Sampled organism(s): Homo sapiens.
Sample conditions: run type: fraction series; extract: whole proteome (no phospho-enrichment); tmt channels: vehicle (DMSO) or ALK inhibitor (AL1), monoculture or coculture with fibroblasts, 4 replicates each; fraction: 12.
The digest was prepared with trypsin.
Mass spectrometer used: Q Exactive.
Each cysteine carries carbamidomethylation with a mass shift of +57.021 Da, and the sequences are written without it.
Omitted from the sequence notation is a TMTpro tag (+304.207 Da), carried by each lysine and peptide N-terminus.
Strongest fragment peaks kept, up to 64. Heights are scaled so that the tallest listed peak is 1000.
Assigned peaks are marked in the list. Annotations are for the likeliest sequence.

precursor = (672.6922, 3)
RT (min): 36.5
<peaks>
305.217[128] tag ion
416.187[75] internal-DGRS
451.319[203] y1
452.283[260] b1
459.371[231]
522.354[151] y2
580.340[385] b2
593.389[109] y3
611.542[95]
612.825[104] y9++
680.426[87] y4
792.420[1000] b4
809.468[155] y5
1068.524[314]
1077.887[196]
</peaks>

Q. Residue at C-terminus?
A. Lysine [K].

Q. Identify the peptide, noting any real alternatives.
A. FQPDGRSDESAAK (secure)

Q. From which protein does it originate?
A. Pumilio homolog 3 (PUM3, Q15397), residues 94 to 106.

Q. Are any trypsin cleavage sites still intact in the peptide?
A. Cleavage was missed after R6, for a total of 1.

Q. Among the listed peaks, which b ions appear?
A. b1, b2 and b4.